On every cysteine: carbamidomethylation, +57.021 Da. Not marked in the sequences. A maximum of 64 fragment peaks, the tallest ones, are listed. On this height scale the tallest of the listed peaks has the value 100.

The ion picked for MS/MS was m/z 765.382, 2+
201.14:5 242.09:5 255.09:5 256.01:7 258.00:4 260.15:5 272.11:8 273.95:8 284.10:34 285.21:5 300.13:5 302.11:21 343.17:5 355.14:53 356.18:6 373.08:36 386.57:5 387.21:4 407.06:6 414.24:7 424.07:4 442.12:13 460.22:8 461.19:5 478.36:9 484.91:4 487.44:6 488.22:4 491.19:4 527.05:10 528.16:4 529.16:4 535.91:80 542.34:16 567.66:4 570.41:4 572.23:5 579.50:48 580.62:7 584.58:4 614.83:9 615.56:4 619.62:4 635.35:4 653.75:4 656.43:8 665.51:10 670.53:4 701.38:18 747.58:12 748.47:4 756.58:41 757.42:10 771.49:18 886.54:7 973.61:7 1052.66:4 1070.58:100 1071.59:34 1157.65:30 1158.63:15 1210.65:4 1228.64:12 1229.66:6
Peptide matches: {"(+27.99)-TATASPSDTKGAAAPR": "90%"}
Chemical formula: C62H104N20O25 | Calculated mass: 1528.7481 Da | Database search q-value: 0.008 | Protein's organism: Methylorubrum extorquens | Precursor neutral mass: 1528.749 Da
Interpreted peaks: 201.14 -> b(2)+ | 255.09 -> y(2)-NH3+ | 272.11 -> y(2)+ | 284.10 -> b(3)-H2O+ | 302.11 -> b(3)+ | 343.17 -> y(3)+ | 355.14 -> b(4)-H2O+ | 373.08 -> b(4)+ | 414.24 -> y(4)+ | 442.12 -> b(5)-H2O+ | 460.22 -> b(5)+ | 478.36 -> y(10)-H2O++ | 487.44 -> y(10)++ | 527.05 -> y(11)-H2O++ | 535.91 -> y(11)++ | 542.34 -> y(6)+ | 579.50 -> y(12)++ | 614.83 -> y(13)++ | 665.51 -> y(14)++ | 670.53 -> y(7)+ | 756.58 -> precursor-H2O++ | 771.49 -> y(8)+ | 886.54 -> y(9)+ | 973.61 -> y(10)+ | 1052.66 -> y(11)-H2O+ | 1070.58 -> y(11)+ | 1071.59 -> y(11)+ 13C | 1157.65 -> y(12)+ | 1158.63 -> y(12)+ 13C | 1210.65 -> y(13)-H2O+ | 1228.64 -> y(13)+ | 1229.66 -> y(13)+ 13C

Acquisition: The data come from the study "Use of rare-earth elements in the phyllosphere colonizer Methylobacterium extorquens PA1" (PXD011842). Sample origin: Methylorubrum extorquens PA1. Sample details: strain: PA1; material: bacterial cells. Protein cleavage by trypsin. The measurements used Orbitrap Fusion as the mass spectrometer and HCD for fragmentation. Fragment masses are of low resolution, good to about 0.5 m/z.